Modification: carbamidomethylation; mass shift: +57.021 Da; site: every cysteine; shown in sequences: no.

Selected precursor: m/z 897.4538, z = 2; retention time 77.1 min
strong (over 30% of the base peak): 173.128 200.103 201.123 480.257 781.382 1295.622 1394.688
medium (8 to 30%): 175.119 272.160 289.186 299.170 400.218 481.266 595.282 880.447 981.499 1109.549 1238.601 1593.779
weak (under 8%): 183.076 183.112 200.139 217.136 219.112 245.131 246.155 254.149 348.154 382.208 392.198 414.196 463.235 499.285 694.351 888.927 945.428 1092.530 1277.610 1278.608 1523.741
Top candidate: TVAQVGEQTVSVDAYAR (prob. 0.99)
Calculated mass: 1792.8955 Da; Share of listed intensity explained: 87%; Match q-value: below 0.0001; Species: Ruegeria pomeroyi; Observed mass: 1792.893 Da; Order not fixed by the main ion series: T1-V2, A14-Y15
Labelled peaks: a2 = 173.128, y1 = 175.119, b2-18 = 183.112, int. AQ = 200.103, b2 = 201.123, y2 = 246.155, b3-18 = 254.149, b3 = 272.160, int. VAQ = 299.170, b4-18 = 382.208, b4 = 400.218, int. QVGE = 414.196, y4 = 480.257, b5 = 499.285, y5 = 595.282, y6 = 694.351, y7 = 781.382, y8 = 880.447, y9 = 981.499, y10-17 = 1092.530, y10 = 1109.549, y11 = 1238.601, y12-18 = 1277.610, y12-18 13C = 1278.608, y12 = 1295.622, y13 = 1394.688, y15 = 1593.779

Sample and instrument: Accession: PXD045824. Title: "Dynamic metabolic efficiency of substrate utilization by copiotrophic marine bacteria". Species in the dataset: Alteromonas macleodii and Ruegeria pomeroyi DSS-3. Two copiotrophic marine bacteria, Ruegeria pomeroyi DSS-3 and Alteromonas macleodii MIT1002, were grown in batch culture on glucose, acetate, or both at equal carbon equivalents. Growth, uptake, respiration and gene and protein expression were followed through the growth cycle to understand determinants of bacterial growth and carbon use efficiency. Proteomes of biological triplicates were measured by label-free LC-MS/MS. Experimental condition: strain: DSS-3; material: cells; medium: acetate. Digestion of the proteins employed trypsin. Source instrument: Orbitrap Fusion.